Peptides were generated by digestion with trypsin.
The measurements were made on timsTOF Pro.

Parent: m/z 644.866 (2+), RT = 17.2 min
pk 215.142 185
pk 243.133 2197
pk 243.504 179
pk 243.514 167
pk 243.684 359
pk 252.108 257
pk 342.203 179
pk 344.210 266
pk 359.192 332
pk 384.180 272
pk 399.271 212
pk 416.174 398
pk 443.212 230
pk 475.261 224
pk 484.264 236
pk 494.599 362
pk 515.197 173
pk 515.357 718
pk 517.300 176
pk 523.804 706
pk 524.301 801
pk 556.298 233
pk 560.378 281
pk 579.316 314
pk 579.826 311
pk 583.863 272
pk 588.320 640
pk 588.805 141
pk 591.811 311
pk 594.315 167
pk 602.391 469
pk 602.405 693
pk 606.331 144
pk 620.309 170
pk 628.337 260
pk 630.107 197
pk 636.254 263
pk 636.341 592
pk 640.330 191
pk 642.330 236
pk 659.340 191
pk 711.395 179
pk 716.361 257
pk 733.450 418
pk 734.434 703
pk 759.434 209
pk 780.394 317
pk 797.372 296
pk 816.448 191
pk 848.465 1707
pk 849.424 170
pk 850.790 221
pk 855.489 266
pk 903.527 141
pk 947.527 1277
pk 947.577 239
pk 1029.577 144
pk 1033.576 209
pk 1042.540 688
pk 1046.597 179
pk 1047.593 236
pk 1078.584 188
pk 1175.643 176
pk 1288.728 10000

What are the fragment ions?
515.357 y4, 602.405 y5, 733.450 y6, 848.465 y7, 947.527 y8, 1046.597 y9, 523.804 y9²⁺, 1175.643 y10, 588.320 y10²⁺, 243.133 b2, 342.203 b3, 556.298 b5, 399.271 y3-NH3, 1029.577 y9-NH3, 579.316 y10-H2O²⁺, 215.142 a2, 1288.728 parent, 443.212 int(EVVD), 524.301 y9²⁺ isotope

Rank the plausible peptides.
* LEVVDMSVLKR (0.99)

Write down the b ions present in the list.
b2, b3 and b5.

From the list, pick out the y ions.
y4, y5, y6, y7, y8, y9 and y10.

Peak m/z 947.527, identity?
m/z 947.527 represents y8, namely the last 8 residues (VDMSVLKR), charge 1+.